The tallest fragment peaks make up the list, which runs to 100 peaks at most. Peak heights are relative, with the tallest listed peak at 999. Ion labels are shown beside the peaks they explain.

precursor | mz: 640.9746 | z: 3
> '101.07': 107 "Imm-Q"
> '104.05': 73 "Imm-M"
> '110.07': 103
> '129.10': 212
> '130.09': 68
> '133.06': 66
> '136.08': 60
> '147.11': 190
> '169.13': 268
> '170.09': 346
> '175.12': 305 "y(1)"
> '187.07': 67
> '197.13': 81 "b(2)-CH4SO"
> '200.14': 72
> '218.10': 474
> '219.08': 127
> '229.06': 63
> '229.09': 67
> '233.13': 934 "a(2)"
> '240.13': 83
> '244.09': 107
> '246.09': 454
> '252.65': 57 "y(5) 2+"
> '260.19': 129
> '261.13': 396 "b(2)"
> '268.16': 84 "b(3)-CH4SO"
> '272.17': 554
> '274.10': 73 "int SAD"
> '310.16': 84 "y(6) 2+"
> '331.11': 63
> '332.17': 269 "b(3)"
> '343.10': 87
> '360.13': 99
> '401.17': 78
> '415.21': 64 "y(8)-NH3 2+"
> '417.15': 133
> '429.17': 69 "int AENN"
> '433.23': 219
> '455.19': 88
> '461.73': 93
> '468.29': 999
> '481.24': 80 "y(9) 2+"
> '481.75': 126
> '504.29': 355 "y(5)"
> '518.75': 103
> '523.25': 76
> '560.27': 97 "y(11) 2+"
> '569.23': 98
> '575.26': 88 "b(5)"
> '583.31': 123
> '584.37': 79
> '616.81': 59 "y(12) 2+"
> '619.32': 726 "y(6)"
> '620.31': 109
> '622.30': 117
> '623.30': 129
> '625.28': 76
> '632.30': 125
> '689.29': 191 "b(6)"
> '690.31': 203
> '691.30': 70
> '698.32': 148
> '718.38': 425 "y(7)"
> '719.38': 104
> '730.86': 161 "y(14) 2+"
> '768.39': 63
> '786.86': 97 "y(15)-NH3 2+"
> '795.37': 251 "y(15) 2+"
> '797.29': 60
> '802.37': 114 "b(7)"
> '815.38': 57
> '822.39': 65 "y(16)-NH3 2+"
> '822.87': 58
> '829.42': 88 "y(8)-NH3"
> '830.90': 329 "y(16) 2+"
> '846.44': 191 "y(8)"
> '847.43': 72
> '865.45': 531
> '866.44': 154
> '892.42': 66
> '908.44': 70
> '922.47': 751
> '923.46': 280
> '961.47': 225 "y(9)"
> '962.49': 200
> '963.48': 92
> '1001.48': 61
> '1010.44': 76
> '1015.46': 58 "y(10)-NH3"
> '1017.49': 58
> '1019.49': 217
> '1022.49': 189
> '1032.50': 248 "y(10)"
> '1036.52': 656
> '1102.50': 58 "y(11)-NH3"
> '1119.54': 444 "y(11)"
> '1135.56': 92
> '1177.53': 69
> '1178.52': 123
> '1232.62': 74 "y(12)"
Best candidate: M[Oxidation]LAENNLSADQVDGSGKR (very strong, 99%)
Matched intensity: 39%; Bonds covered: 13 of 17; Precursor neutral mass: 1919.902 Da
Likely co-fragmented peptide: NMNGPQGDPVPR [z=2] - b(2) 246.09, y(2) 272.17, b(3) 360.13, b(4) 417.15, y(4) 468.29, y(8) 865.45, y(9) 922.47, b(10) 1010.44, y(10) 1036.52

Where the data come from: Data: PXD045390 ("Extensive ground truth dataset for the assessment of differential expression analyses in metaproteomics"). Proteolysis: trypsin. Note that the data were acquired on Orbitrap Exploris 480 with HCD fragmentation.